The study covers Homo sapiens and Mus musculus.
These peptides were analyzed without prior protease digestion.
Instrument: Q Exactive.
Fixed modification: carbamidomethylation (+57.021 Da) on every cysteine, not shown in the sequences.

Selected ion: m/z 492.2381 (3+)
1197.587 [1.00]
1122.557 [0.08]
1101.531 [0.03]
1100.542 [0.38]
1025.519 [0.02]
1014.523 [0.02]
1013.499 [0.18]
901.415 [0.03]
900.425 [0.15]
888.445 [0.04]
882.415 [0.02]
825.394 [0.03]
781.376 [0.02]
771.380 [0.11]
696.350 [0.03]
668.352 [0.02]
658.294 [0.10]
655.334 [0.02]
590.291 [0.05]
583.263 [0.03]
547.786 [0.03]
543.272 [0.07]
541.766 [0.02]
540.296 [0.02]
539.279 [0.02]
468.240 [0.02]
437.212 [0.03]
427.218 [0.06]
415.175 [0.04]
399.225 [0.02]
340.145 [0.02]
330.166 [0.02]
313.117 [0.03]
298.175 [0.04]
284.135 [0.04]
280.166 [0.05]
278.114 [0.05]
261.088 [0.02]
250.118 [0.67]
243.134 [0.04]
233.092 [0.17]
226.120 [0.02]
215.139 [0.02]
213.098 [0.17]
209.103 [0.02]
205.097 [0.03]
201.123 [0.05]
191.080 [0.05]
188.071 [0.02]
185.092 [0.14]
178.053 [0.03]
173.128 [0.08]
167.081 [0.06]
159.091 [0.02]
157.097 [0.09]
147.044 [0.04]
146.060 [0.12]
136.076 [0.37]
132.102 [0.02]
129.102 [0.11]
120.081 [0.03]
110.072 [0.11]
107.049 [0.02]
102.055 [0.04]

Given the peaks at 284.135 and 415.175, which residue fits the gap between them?
The spacing of 131.040 matches methionine (M), whose residue mass is 131.040.

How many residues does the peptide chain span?
13 residues long.

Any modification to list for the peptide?
No, none to report.

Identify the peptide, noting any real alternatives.
NYPSLELDKMAHG (prob. 99%)

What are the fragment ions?
y(2) (213.098), y(3) (284.135), y(4) (415.175), y(5) (543.272), y(6) (658.294), y(7) (771.380), y(8) (900.425), y(9) (1013.499), y(10) (1100.542), y(11) (1197.587), b(2) (278.114), y(8)-H2O (882.415), y(10)-H2O^2 (541.766), y(11)-H2O^2 (590.291), b(2)-NH3 (261.088), a(2) (250.118), int(PS-CO) (157.097), int(PS-H2O) (167.081), int(SL-CO) (173.128), int(PS) (185.092), int(SL) (201.123), int(AH) (209.103), int(LE-CO) (215.139), int(LE) (243.134), int(PSL-H2O) (280.166), int(PSL) (298.175), int(SLE) (330.166), int(MAH) (340.145), int(PSLE) (427.218), int(KMAH) (468.240), immonium E (102.055), immonium H (110.072), immonium Y (136.076)

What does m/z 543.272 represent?
The ion y(5) gives the peak at m/z 543.272; it corresponds to the last 5 residues (KMAHG), charge 1+.